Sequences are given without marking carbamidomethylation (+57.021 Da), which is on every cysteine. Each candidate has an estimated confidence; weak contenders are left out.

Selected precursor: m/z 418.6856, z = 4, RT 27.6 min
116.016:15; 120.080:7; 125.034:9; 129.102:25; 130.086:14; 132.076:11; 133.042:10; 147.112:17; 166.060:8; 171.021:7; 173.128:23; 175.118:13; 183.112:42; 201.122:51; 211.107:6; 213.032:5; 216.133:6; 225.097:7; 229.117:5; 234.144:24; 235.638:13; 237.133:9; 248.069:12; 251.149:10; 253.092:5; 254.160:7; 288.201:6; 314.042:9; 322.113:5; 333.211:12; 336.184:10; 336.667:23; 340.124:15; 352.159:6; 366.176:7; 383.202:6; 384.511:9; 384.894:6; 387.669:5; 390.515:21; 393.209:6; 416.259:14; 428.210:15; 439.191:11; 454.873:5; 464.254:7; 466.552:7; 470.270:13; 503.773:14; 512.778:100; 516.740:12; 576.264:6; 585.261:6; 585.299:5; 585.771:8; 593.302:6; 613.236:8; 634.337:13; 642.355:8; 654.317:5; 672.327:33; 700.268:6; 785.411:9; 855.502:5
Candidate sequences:
- NCDIHSCISDHVSK	almost certain
Modifications: only the fixed ones; Molecular formula: C66H106N22O25S2; Calculated mass: 1670.7141 Da; Explained intensity: 39%; Cleavages seen: 11 of 13; Protein's organism: Sparus aurata; Neutral mass: 1670.713 Da
Peak assignments:
129.102: y1-H2O
130.086: y1-NH3
133.042: immonium C(cam)
147.112: y1
216.133: y2-H2O
234.144: y2
235.638: y4²⁺
322.113: internal SDH-H2O
333.211: y3
336.667: y6²⁺
340.124: internal SDH
352.159: internal DHV
366.176: internal DIH
390.515: y10³⁺
393.209: y7²⁺
428.210: y11³⁺
439.191: internal SDHV
466.552: y12³⁺
470.270: y4
516.740: y9²⁺
576.264: y10-H2O²⁺
585.299: y5
654.317: y6-H2O
672.327: y6
785.411: y7

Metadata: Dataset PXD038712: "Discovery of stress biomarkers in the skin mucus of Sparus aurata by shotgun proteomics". Sample from Sparus aurata. Experimental condition: material: skin mucus; treatment: hypoxia. Protease used: trypsin. Source instrument: Q Exactive.